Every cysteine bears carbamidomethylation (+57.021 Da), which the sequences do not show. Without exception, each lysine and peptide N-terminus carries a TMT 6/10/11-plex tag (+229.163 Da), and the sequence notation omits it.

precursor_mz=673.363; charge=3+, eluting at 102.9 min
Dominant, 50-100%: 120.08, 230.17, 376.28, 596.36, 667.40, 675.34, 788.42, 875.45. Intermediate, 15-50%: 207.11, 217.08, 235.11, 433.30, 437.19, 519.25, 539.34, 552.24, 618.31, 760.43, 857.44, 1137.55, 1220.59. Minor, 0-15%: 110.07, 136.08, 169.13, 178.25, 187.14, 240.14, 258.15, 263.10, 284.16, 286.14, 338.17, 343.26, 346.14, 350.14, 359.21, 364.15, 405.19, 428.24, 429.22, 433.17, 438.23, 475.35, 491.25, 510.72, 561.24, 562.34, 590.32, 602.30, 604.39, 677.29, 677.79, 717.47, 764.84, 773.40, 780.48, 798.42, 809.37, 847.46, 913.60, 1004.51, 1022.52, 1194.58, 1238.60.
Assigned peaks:
120.08  immonium F
136.08  immonium Y
207.11  SF-CO internal
217.08  DT internal
230.17  whole tag
235.11  SF internal
240.14  GLS-H2O internal
258.15  GLS internal
263.10  FD internal
346.14  FDT-H2O internal
350.14  SFD internal
359.21  b1+
364.15  FDT internal
376.28  y1+
491.25  a2+
519.25  b2+
539.34  y2+
590.32  a3+
596.36  y3+
618.31  b3+
667.40  y4+
675.34  b4+
760.43  a5+
780.48  y5+
788.42  b5+
847.46  a6+
857.44  b6-H2O+
875.45  b6+
1004.51  b7-H2O+
1022.52  b7+
1137.55  b8+
1220.59  b9-H2O+
1238.60  b9+
Possible peptides:
#1 ECVGLSFDTIAGYK: 99%
Cleavages seen: 13 of 13
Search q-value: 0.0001
Protein's organism: Desulfitobacterium hafniense
Order not shown by the fragments: none

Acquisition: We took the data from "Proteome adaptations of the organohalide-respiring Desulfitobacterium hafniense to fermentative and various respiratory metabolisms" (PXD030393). The sample under study is from Desulfitobacterium hafniense DCB-2. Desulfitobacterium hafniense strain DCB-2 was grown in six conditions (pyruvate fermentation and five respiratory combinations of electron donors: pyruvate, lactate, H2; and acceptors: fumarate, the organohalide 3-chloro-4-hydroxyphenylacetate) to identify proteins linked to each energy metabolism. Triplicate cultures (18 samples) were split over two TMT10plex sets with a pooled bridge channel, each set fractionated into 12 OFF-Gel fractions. The sample: strain: DCB-2; material: cells; extract: OFF-Gel peptide fraction; fraction: 01. Digestion of the proteins employed trypsin. These are HCD spectra acquired on Orbitrap Fusion Lumos.